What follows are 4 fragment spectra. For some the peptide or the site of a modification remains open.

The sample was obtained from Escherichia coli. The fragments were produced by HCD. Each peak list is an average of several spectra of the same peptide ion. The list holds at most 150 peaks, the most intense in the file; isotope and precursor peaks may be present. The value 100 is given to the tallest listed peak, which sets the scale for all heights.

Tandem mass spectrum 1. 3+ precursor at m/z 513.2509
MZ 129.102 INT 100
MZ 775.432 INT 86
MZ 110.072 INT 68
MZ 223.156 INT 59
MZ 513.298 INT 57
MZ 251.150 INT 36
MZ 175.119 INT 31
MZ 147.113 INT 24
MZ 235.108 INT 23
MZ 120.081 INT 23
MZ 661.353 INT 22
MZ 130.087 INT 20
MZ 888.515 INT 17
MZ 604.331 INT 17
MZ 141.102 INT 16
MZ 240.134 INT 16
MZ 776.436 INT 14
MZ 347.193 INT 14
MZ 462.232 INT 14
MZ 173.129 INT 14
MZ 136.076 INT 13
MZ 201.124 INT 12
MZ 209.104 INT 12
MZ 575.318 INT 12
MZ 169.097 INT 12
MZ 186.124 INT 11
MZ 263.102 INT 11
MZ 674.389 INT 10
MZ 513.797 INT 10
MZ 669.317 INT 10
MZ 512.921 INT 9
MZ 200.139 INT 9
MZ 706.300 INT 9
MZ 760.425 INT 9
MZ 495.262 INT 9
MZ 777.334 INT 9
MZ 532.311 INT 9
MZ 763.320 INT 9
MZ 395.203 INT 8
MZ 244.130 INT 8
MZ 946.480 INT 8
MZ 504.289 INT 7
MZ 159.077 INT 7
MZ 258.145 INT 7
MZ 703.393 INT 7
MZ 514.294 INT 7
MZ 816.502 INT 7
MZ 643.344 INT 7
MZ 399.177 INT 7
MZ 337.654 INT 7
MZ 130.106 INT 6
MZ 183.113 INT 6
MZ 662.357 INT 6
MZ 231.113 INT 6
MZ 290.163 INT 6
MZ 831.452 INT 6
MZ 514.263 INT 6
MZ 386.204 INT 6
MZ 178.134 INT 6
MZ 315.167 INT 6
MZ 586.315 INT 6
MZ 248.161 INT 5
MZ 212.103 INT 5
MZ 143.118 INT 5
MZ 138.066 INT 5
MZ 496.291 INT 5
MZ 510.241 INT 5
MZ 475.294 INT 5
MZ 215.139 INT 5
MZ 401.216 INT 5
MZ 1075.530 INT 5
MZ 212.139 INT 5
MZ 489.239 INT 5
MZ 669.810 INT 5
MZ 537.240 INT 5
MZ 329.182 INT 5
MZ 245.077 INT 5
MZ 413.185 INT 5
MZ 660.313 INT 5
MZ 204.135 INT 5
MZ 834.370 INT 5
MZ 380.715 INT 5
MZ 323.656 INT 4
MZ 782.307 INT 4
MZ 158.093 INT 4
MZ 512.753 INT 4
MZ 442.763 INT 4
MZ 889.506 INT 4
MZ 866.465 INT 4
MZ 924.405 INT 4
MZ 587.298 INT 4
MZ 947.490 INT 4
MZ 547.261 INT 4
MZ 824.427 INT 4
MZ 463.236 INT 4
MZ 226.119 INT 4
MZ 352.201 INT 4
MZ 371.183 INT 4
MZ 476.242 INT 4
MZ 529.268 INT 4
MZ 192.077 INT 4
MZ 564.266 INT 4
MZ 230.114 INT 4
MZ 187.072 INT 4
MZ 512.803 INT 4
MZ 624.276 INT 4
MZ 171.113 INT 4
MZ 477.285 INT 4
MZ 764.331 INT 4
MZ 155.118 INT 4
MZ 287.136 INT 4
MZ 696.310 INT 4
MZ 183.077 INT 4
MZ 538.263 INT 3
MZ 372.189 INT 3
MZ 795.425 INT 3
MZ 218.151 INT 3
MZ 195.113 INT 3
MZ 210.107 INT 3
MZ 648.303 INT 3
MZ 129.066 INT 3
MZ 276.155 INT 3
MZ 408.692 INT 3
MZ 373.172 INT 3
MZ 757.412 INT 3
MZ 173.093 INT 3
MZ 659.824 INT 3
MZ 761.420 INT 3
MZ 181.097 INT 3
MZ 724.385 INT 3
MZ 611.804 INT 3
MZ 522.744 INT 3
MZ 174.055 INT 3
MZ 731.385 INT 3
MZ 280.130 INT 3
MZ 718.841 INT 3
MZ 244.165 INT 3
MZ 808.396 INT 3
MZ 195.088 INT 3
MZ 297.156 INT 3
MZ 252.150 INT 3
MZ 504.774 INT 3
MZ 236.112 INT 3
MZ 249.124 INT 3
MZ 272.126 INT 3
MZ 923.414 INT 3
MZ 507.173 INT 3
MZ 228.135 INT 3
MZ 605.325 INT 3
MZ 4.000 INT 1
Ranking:
  AKDFEDAVEK[+58.0055]AEK 0.90
Modified residues: carboxymethylation on K10
Annotation: y1-H2O at 129.102, y1 at 147.113, imm F at 120.081, y1-NH3 at 130.087, y3 at 347.193, b4 at 462.232, b2 at 200.139, b6 at 706.300, b7 at 777.334, y2-H2O at 258.145, y1-H2O 13C at 130.106, b2-NH3 at 183.113, b3 at 315.167, y3-H2O at 329.182, b3^2+ at 158.093, b4 13C at 463.236, b5-H2O^2+ at 287.136, b12^2+ at 696.310, y2 at 276.155, b3-H2O at 297.156

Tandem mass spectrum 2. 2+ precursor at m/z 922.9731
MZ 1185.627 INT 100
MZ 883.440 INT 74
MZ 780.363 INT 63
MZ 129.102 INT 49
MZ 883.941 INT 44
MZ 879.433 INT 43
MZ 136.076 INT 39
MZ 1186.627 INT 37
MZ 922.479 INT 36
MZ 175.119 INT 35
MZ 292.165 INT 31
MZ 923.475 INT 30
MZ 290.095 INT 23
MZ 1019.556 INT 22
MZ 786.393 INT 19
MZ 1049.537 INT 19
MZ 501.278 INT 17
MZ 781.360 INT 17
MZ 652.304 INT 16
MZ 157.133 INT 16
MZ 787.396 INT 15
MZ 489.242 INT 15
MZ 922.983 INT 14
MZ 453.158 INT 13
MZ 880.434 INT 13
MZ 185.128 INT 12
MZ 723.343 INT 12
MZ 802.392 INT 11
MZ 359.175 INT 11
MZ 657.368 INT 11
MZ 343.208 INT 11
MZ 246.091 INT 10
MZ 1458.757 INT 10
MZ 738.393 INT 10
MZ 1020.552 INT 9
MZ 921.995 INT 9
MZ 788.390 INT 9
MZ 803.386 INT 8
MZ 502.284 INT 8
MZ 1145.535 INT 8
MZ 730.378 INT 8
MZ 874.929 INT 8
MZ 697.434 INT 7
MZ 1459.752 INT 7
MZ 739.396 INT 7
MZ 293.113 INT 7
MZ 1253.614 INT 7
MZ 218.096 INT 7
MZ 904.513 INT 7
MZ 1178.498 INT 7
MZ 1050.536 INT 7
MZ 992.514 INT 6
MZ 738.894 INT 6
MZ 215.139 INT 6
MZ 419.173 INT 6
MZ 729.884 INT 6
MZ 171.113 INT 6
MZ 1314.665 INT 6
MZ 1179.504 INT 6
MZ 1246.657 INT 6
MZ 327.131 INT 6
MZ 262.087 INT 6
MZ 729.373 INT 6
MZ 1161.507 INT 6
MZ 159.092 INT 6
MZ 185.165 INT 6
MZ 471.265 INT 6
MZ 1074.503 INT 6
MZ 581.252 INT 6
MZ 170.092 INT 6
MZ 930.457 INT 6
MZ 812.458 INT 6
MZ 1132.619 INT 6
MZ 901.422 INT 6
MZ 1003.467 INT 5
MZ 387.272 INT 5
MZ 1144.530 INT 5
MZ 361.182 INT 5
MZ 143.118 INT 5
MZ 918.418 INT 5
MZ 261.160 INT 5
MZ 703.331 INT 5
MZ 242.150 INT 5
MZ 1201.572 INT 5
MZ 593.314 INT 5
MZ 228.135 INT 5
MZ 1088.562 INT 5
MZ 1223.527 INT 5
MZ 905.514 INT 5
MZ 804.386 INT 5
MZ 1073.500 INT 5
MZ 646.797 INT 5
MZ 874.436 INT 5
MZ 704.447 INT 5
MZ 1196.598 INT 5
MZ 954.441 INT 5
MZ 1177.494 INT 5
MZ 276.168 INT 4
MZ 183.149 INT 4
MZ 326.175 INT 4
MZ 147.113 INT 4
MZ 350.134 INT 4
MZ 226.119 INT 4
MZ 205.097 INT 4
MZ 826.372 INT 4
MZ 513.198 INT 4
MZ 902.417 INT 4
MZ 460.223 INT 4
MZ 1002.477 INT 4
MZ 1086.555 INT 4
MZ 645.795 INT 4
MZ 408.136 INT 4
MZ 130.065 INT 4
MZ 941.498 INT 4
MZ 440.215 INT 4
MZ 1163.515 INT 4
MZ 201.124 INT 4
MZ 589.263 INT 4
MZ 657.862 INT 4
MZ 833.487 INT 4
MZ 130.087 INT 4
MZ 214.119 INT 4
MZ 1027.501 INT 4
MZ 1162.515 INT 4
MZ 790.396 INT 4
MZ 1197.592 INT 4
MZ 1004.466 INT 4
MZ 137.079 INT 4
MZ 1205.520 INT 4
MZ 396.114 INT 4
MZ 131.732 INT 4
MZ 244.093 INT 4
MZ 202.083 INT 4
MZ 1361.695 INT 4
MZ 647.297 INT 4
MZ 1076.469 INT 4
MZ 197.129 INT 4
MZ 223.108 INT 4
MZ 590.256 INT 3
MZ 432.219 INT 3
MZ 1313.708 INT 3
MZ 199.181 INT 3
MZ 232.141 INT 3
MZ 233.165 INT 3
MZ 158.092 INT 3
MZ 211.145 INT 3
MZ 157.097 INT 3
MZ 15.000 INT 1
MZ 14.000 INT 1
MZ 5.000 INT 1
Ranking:
  AISDPDNLDAEFAVLVR 0.45
  AISDPDNIDAEFAVLVR 0.45
Annotation for the first candidate: y1 at 175.119, parent^2+ 13C at 923.475, y9 at 1019.556, y9-H2O^2+ at 501.278, a2 at 157.133, parent^2+ at 922.983, b2 at 185.128, y13 at 1458.757, y9 13C at 1020.552, y13^2+ 13C at 730.378, y13 13C at 1459.752, y8 at 904.513, y13^2+ at 729.884, b6-H2O at 581.252, y10 at 1132.619, y3 at 387.272, y8 13C at 905.514, y6 at 704.447, y7 at 833.487, y12 at 1361.695, y1-NH3 at 158.092

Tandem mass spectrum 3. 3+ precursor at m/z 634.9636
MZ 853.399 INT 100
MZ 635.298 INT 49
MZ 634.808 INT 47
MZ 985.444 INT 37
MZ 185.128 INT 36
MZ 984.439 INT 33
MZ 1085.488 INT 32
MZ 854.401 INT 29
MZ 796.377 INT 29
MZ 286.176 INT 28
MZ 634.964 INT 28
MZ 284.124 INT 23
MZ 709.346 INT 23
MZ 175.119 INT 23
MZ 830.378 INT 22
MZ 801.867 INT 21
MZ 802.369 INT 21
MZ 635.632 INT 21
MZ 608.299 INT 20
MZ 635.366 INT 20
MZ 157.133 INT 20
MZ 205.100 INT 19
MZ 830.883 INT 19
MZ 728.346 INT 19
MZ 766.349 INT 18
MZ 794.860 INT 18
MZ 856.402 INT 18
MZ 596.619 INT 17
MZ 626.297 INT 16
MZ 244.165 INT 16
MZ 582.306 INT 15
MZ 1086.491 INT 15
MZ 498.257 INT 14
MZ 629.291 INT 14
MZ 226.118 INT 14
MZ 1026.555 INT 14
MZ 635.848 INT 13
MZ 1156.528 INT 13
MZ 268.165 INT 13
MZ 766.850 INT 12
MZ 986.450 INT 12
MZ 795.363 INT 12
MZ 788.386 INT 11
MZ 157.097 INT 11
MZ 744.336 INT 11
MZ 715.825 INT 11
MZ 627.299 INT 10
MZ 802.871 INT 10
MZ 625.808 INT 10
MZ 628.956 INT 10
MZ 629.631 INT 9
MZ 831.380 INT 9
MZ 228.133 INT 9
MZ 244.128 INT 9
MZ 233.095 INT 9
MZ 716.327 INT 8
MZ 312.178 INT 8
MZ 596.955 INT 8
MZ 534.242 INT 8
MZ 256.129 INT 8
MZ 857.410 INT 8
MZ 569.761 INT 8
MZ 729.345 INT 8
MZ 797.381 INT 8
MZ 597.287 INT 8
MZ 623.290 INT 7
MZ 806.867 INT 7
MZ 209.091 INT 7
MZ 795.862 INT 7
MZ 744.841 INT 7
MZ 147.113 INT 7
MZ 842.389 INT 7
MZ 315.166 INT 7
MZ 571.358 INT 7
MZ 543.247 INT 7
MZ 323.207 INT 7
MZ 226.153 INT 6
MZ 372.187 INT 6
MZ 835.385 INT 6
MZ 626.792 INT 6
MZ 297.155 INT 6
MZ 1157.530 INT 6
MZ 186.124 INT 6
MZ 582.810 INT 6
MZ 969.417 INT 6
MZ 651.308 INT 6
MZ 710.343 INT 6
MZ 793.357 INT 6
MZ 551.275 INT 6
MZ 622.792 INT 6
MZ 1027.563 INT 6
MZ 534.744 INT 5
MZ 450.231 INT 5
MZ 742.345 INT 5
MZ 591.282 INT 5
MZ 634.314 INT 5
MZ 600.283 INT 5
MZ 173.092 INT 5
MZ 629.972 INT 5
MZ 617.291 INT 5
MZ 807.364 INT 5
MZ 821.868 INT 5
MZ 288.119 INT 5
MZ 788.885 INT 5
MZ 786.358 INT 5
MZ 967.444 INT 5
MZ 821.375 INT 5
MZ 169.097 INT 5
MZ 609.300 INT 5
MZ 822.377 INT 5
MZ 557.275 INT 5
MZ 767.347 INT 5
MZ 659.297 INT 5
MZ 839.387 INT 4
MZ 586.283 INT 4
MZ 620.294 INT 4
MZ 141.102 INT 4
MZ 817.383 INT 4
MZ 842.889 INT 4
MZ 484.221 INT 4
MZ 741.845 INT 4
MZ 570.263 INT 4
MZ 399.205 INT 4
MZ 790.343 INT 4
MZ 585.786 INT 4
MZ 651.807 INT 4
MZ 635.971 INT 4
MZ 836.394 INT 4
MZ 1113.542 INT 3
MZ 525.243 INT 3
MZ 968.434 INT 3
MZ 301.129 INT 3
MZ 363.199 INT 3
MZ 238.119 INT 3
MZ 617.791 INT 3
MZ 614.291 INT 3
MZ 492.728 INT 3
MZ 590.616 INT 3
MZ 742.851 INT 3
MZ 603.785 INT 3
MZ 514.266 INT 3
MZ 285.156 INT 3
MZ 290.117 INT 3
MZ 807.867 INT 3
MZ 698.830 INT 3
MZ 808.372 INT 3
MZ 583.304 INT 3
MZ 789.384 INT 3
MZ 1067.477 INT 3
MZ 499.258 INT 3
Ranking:
  DKATGE[+57.0215]MKEQTEWHR 0.70
  DKATGEM[+57.0215]KEQTEWHR 0.25
The doubt is over which residue is modified.
Annotation for the first candidate: parent^3+ 13C at 635.298, y7 at 985.444, parent^3+ at 634.964, y1 at 175.119, y13^2+ at 830.378, parent^3+ 13C2 at 635.632, y13^2+ 13C at 830.883, y5 at 728.346, y12^2+ at 794.860, y6 at 856.402, y14^3+ at 596.619, y3 at 498.257, parent-NH3^3+ at 629.291, b2-H2O at 226.118, y7 13C at 986.450, y12^2+ 13C at 795.363, y11^2+ at 744.336, y10^2+ at 715.825, parent-H2O^3+ at 628.956, parent-NH3^3+ 13C at 629.631, y13^2+ 13C2 at 831.380, b2 at 244.128, y10^2+ 13C at 716.327, y2 at 312.178, y14^3+ 13C at 596.955, y6 13C at 857.410, y5 13C at 729.345, y14^3+ 13C2 at 597.287, y9^2+ 13C at 623.290, y12^2+ 13C2 at 795.862, y11^2+ 13C at 744.841, b3 at 315.166, b3-H2O at 297.155, y9^2+ at 622.792, parent-NH3^3+ 13C2 at 629.972, y13-H2O^2+ 13C at 821.868, y7-H2O at 967.444, y13-H2O^2+ at 821.375, y13-H2O^2+ 13C2 at 822.377, y8^2+ at 557.275, b6 at 659.297, y7-H2O^2+ at 484.221, b7 at 790.343, parent^3+ 13C3 at 635.971, y8 at 1113.542, y7-H2O 13C at 968.434, y3 13C at 499.258

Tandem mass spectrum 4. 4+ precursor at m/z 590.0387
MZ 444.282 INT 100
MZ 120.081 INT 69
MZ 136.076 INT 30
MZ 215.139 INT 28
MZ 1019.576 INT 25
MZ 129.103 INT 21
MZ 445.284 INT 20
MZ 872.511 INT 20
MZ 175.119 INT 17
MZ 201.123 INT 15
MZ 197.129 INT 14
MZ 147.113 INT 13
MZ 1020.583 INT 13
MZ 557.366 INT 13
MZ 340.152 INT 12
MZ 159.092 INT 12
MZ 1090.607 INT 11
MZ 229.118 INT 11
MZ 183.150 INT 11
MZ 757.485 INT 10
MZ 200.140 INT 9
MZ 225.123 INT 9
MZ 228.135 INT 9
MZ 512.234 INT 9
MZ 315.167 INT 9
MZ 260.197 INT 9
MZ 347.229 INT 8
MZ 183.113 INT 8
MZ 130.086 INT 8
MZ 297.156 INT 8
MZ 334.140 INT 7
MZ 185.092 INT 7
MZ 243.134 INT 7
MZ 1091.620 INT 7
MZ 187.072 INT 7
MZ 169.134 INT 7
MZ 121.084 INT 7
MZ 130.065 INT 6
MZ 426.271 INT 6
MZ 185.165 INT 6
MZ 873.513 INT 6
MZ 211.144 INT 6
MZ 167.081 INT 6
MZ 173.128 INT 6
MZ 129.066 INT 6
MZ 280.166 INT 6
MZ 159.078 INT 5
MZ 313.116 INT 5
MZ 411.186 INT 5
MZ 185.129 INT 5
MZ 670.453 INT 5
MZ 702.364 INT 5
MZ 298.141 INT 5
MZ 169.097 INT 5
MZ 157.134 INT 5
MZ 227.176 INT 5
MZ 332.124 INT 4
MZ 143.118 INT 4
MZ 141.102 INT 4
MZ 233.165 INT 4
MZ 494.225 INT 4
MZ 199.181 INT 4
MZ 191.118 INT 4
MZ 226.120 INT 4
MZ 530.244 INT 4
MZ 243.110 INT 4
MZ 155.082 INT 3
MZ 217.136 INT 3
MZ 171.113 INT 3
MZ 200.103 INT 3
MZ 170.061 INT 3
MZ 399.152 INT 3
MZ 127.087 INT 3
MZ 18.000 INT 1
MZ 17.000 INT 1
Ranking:
  EIDATC[+57.0215]TFSNQAFDSLIPSLK 0.99
Modified residues: carbamidomethylation on C6
Annotation: y4 at 444.282, imm F at 120.081, a2 at 215.139, y9 at 1019.576, y1-H2O at 129.103, y4 13C at 445.284, y8 at 872.511, int(SL) at 201.123, y1 at 147.113, y9 13C at 1020.583, y5 at 557.366, b3-H2O at 340.152, y10 at 1090.607, int(ID) at 229.118, int(IP-CO) at 183.150, y7 at 757.485, b2-H2O at 225.123, b5-H2O at 512.234, y2 at 260.197, y3 at 347.229, int(SL-H2O) at 183.113, y1-NH3 at 130.086, int(AFD) at 334.140, int(PS) at 185.092, b2 at 243.134, y10 13C at 1091.620, int(DA) at 187.072, imm F 13C at 121.084, y4-H2O at 426.271, y8 13C at 873.513, int(IP) at 211.144, int(PS-H2O) at 167.081, int(SL-CO) at 173.128, int(DA-CO) at 159.078, b4-H2O at 411.186, y6 at 670.453, int(LI) at 227.176, int(LI-CO) at 199.181, b5 at 530.244, int(NQ) at 243.110, int(QA) at 200.103